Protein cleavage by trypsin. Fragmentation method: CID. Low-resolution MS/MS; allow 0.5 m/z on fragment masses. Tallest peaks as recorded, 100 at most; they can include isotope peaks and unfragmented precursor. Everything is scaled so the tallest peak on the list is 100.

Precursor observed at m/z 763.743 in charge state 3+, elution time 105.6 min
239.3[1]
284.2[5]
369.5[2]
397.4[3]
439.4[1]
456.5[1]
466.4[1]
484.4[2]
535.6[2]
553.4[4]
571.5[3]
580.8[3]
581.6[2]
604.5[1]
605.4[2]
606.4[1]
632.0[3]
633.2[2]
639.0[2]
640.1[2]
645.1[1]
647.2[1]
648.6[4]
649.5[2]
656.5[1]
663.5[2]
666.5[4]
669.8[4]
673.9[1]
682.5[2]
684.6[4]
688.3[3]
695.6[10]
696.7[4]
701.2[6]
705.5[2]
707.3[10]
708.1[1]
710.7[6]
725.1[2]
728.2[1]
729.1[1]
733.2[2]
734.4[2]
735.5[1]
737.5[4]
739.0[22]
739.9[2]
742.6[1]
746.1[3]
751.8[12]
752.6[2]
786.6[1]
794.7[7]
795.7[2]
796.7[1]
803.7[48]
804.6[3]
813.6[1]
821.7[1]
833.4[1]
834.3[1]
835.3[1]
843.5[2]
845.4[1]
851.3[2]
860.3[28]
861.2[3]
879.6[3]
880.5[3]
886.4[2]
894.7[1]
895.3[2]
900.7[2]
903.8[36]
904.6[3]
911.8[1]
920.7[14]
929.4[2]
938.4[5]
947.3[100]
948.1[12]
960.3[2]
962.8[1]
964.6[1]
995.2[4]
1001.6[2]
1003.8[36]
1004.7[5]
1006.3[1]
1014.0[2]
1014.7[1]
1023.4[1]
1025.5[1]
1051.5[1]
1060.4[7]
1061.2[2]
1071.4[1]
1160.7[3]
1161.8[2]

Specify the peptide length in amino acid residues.
Number of residues: 20.

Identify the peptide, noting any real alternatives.
GLLLSSIESNDPVLYFEHKK, 99%

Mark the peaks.
mz,ion
688.3,y5
1160.7,y9
580.8,y9²⁺
695.6,y11²⁺
739.0,y12²⁺
803.7,y13²⁺
860.3,y14²⁺
903.8,y15²⁺
947.3,y16²⁺
1003.8,y17²⁺
707.3,y18³⁺
284.2,b3
397.4,b4
484.4,b5
571.5,b6
684.6,b7
553.4,b6-H2O
666.5,b7-H2O
1161.8,y9 isotope

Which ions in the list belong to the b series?
b3, b4, b5, b6 and b7.

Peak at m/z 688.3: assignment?
You are looking at y5 at m/z 688.3, which corresponds to the last 5 residues (FEHKK), charge 1+.